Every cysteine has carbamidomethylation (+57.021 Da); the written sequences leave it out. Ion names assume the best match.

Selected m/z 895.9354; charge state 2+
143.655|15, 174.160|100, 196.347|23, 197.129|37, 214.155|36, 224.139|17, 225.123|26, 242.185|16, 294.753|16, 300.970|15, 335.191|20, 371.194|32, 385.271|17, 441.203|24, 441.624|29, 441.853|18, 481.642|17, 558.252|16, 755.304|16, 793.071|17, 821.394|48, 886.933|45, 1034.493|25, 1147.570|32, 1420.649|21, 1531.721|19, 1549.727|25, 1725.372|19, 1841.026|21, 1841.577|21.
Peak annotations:
| m/z | ion |
|---|---|
| 335.191 | y3 +STK |
| 821.394 | y7 |
| 1034.493 | y9 +NV |
| 1147.570 | y10 +L |
| 1549.727 | y14 |
| 371.194 | b3 +QLE |
| 1531.721 | y14-H2O |
| 224.139 | b2-H2O |
| 225.123 | b2-NH3 |
| 441.203 | b4-NH3 |
| 214.155 | a2 |
| 886.933 | precursor-H2O++ |
Possible peptides: {"QLESGELNVDEELSTK": 0.90}
PTMs: none
Chemical formula: C74H123N19O32
Calculated monoisotopic mass: 1789.8582 Da
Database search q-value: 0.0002
From protein: SRRM2 protein homolog rsr-2 (rsr-2, Q9U213)
Position in protein: 100-115
Species: Caenorhabditis elegans
Observed mass: 1789.856 Da

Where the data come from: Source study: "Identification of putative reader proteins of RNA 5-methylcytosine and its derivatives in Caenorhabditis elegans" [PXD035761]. Sample species: Caenorhabditis elegans. Sample conditions: material: whole worm lysate, RNA bait pulldown; time: gravid adult; medium: NGM plates with E. coli HB101. Proteolytic enzyme: trypsin. The mass spectrometer was Q Exactive. Peaks come from MaxQuant's processed lists, in which most multiply charged fragments are given as 1+.